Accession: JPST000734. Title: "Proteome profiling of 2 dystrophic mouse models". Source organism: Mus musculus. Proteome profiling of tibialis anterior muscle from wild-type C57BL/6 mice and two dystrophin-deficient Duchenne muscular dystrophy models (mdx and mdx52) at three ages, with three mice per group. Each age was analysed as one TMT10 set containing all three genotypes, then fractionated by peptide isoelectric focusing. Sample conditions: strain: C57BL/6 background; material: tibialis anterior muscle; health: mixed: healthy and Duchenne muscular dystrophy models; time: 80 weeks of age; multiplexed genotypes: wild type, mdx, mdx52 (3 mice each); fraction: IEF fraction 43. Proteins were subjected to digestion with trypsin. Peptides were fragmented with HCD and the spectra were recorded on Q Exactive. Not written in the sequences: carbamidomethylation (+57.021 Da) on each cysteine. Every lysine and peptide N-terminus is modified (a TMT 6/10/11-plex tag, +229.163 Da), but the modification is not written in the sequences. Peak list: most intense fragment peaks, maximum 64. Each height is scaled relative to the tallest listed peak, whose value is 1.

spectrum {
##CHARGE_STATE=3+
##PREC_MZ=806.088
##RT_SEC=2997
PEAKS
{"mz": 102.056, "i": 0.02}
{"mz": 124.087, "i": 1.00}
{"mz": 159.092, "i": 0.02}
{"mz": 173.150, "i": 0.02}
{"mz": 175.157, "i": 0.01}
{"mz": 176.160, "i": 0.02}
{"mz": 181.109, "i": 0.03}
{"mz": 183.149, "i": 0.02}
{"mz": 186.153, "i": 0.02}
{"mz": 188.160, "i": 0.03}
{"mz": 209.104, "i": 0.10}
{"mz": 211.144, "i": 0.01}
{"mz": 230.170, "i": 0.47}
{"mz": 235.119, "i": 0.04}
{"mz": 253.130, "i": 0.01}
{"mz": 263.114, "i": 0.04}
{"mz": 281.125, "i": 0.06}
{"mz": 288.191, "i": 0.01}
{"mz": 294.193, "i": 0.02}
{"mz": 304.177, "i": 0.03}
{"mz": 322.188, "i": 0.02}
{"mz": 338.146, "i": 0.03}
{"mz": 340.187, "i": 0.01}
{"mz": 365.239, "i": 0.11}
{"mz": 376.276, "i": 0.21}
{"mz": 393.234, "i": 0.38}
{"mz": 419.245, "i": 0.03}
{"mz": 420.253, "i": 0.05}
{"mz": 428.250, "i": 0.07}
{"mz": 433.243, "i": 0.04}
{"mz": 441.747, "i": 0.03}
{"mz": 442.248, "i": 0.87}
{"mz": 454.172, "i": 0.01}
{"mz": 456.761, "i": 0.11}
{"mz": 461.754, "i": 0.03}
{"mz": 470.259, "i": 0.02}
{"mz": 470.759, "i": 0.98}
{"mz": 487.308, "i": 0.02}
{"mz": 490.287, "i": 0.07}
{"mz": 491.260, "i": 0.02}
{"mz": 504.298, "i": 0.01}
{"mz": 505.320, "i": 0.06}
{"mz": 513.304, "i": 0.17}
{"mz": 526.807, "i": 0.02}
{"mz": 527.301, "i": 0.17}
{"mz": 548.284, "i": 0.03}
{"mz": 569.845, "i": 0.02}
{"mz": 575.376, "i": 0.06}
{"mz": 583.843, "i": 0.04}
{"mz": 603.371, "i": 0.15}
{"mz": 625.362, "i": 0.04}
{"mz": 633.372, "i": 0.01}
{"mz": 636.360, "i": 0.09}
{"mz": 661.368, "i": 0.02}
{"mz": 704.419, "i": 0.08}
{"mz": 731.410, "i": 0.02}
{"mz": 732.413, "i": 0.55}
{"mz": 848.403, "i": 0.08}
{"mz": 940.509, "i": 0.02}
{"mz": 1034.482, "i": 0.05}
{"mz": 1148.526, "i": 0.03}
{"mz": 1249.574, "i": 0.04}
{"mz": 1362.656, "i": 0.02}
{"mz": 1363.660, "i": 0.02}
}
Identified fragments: no assignments
Assignment: no confident match
Precursor neutral mass: 2415.242 Da